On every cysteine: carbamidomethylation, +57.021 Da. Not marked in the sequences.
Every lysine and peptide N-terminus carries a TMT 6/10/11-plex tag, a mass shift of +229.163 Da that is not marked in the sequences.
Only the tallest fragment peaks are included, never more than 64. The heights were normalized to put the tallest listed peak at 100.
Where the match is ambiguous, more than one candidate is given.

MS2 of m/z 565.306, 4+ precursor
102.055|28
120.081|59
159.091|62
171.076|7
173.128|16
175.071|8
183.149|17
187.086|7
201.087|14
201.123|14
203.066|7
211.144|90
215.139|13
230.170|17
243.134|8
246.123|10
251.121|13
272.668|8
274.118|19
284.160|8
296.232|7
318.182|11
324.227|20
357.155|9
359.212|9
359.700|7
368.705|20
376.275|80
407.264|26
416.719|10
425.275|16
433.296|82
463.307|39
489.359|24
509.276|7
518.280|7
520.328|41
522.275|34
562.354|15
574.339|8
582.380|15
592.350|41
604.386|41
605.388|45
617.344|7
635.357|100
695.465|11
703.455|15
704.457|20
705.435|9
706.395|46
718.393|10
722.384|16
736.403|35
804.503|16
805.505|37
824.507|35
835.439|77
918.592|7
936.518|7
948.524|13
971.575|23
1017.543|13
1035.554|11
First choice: EYLAEISWTSLTN[+0.9840]SGK
Confidence in the match: firm, 99%
Source protein: DUF4198 domain-containing protein (DQK91_18590, A0A6P1ZCS2)
Position in protein: 81-96
Protein's organism: Oceanidesulfovibrio marinus
Observed mass: 2257.195 Da
Matched peaks:
  376.28 y1 +K
  433.30 y2 +G
  520.33 y3 +S
  318.18 y4(2+) +N[+0.9840]
  736.40 y5 +T
  368.71 y5(2+)
  936.52 y7 +SL
  359.21 b1 +E
  522.28 b2 +Y
  635.36 b3 +L
  706.40 b4 +A
  835.44 b5 +E
  948.52 b6 +I
  1035.55 b7 +S
  718.39 y5-H2O
  359.70 y5-H2O(2+)
  617.34 b3-H2O
  1017.54 b7-H2O
  173.13 IS-CO internal
  175.07 N[+0.9840]S-CO internal
  201.09 AE internal
  201.12 IS internal
  203.07 N[+0.9840]S internal
  215.14 LT internal
  243.13 EI internal
  246.12 SW-CO internal
  274.12 SW internal
  102.06 E immonium
  159.09 W immonium
  230.17 cleaved tag

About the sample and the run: The sample was obtained from Oceanidesulfovibrio marinus. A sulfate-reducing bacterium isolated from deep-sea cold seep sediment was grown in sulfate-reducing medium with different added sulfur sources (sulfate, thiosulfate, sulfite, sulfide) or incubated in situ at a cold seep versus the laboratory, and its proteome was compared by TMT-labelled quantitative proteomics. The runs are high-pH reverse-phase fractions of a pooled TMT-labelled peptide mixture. Sample conditions: run type: fraction series; strain: CS1; material: cells. The peptides result from digestion with trypsin. Which instrument and fragmentation? Q Exactive Plus and HCD.